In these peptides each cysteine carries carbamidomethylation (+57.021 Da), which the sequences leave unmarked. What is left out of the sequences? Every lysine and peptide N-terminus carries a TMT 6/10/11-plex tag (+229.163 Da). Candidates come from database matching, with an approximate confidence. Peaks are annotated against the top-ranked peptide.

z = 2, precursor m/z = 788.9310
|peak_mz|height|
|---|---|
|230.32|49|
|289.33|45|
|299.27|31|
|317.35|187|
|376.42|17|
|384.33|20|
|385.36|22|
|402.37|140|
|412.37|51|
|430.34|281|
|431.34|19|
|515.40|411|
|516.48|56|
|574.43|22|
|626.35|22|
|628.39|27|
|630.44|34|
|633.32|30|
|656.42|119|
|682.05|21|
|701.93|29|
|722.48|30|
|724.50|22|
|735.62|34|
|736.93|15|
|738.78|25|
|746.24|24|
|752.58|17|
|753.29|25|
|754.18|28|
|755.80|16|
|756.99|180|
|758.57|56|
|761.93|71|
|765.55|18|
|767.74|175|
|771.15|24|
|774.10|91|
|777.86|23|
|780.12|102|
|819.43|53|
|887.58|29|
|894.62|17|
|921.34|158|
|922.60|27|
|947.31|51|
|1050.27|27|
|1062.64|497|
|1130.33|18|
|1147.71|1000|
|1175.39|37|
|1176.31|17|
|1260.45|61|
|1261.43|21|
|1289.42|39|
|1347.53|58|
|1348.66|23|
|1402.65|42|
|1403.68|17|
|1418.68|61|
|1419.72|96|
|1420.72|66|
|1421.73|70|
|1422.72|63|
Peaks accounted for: y_4 515.40 | y_5 +D 630.44 | y_6 +Q 758.57 | y_7 +Y 921.34 | y_9 +PE 1147.71 | y_9 2+ 574.43 | b_1 +S 317.35 | b_2 +I 430.34 | b_4 +PE 656.42 | b_5 +Y 819.43 | b_7 +QD 1062.64 | b_10 +INL 1402.65 | y_3-H2O 384.33 | y_3-NH3 385.36 | b_2-H2O 412.37 | a_1 289.33 | a_4 628.39 | y_3 or a_2 402.37 | precursor-H2O 2+ 780.12 | b_2 13C 431.34 | y_4 13C 516.48 | b_10 13C 1403.68
Top candidate: SIPEYQDINLR
Confidence: high
Error: +0.9 ppm | Backbone bonds with an ion: 7 of 10 | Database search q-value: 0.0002 | Observed mass: 1575.847 Da | Order taken from the database: P3-E4, I8-L10

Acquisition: The sample analysed here came from Homo sapiens. Sample details: run type: fraction series; material: hiPSC-derived pancreatic endocrine cells and adult pancreatic islets (mixed in TMT pool); extract: basic pH reversed-phase peptide fraction. The enzyme used for digestion was trypsin. Instrument and fragmentation method: Orbitrap Fusion, CID. Fragment tolerance: 0.5 m/z.